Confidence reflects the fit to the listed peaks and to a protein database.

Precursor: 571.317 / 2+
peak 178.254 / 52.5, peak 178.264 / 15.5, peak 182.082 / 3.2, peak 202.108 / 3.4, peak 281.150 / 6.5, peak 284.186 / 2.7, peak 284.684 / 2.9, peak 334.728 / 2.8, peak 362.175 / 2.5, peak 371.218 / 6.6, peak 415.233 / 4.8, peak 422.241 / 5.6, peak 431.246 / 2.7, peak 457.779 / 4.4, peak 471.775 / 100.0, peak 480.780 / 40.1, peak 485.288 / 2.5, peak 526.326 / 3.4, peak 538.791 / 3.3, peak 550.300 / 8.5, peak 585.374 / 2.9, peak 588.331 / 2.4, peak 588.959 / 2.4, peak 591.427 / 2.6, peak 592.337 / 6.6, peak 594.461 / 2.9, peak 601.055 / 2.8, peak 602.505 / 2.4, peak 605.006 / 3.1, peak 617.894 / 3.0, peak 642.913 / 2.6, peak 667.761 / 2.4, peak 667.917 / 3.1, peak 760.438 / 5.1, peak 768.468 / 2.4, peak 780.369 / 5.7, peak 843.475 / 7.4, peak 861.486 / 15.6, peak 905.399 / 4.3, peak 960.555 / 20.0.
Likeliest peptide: GHIELPLTVY
Probability: 90%
Could also be: nothing close
Chemical formula: C54H84N12O15
Theoretical neutral mass: 1140.6179 Da
Intensity explained: 59%
Backbone bonds with an ion: 4 of 9
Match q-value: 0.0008
Source protein: DNA-directed RNA polymerase I subunit RPA1 (POLR1A, O95602)
Protein positions: 79-88
Protein's organism: Homo sapiens
Precursor neutral mass: 1140.619 Da
Residues the ladder does not order: G1-L5, P6-L7
Assignments: y1 at 182.08; y2 at 281.15; y5 at 592.34; b5 at 550.30; b7 at 760.44; b8 at 861.49; b8++ at 431.25; b9 at 960.56; b9++ at 480.78; b8-H2O at 843.48; b8-H2O++ at 422.24; b9-H2O++ at 471.78

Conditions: The sample analysed here came from Homo sapiens. Conditions of this sample: material: brain tumor tissue; clinical group: medulloblastoma; extract: HLA class I immunoprecipitation (W6/32). Data were acquired on peptides that had not been treated with a protease. Instrument used: Orbitrap Fusion Lumos. Fragmentation used: CID.